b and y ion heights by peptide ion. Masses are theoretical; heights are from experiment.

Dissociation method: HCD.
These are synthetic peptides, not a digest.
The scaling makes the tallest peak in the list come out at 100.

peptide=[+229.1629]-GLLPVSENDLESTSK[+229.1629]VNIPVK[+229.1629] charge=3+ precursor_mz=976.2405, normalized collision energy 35
[
287.19 (15) = b1
376.28 (70) = y1
400.28 (70) = b2
475.34 (9) = y2
513.36 (85) = b3
572.40 (100) = y3
610.41 (6) = b4
628.43 (6) = y7++
671.94 (6) = y8++
685.48 (18) = y4
709.48 (15) = b5
722.47 (3) = y9++
765.98 (9) = y10++
796.51 (3) = b6
799.52 (15) = y5
830.51 (3) = y11++
887.05 (12) = y12++
898.59 (12) = y6
925.56 (6) = b7
1001.58 (3) = y14++
1015.06 (12) = b15++
1064.60 (9) = b16++
1109.62 (6) = y16++
1121.62 (30) = b17++
1154.63 (21) = b9
1178.16 (15) = b18++
1207.68 (30) = y18++
1342.88 (6) = y8
1396.75 (6) = b11
]

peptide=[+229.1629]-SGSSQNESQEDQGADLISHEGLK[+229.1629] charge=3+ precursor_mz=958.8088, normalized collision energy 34
[
376.28 (36) = y1
406.75 (38) = y5++
450.26 (29) = y6++
461.26 (10) = b3
489.36 (14) = y2
506.80 (8) = y7++
546.38 (78) = y3
548.29 (8) = b4
563.35 (16) = y8++
675.42 (68) = y4
684.89 (10) = y11++
748.92 (15) = y12++
790.39 (19) = b6
812.48 (39) = y5
899.51 (100) = y6
919.43 (65) = b7
1006.46 (25) = b8
1012.60 (29) = y7
1134.52 (13) = b9
1240.71 (9) = y9
1263.57 (22) = b10
1368.77 (16) = y11
1378.59 (30) = b11
]

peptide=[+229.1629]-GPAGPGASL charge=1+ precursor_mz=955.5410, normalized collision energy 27
[
287.19 (19) = b1
384.24 (6) = b2
444.25 (15) = y5
455.28 (73) = b3
501.27 (14) = y6
512.30 (100) = b4
572.30 (1) = y7
609.36 (5) = b5
666.38 (20) = b6
669.36 (61) = y8
737.41 (73) = b7
824.45 (49) = b8
]

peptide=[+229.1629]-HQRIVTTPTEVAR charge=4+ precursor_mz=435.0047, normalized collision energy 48
[
175.12 (77) = y1
184.12 (6) = b1++
217.80 (5) = b3+++
246.16 (45) = y2
248.15 (4) = b2++
255.50 (2) = b4+++
326.20 (100) = b3++
345.22 (44) = y3
367.23 (30) = b1
382.74 (24) = b4++
432.27 (19) = b5++
474.27 (31) = y4
482.80 (9) = b6++
495.29 (10) = b2
533.32 (2) = b7++
575.31 (20) = y5
651.39 (2) = b3
672.37 (4) = y6
764.47 (3) = b4
]

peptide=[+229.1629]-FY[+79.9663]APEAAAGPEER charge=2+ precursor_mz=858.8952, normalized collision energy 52
[
175.12 (92) = y1
304.16 (48) = y2
377.24 (100) = b1
530.26 (10) = y4
587.28 (13) = y5
620.27 (56) = b2
658.32 (6) = y6
691.31 (59) = b3
729.35 (5) = y7
788.36 (3) = b4
800.39 (9) = y8
917.40 (11) = b5
988.44 (3) = b6
1026.49 (3) = y10
]

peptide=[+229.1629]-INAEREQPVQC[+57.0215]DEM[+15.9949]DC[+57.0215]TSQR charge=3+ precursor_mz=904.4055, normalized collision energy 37
[
175.12 (43) = y1
303.18 (7) = y2
343.25 (25) = b1
390.21 (13) = y3
407.24 (11) = b5++
457.30 (16) = b2
471.76 (14) = b6++
491.26 (11) = y4
528.33 (14) = b3
535.79 (33) = b7++
584.32 (22) = b8++
633.85 (29) = b9++
651.29 (100) = y5
657.38 (27) = b4
697.88 (33) = b10++
766.31 (15) = y6
777.90 (10) = b11++
835.41 (81) = b12++
899.93 (21) = b13++
1030.96 (7) = b15++
1042.39 (5) = y8
1070.58 (10) = b7
]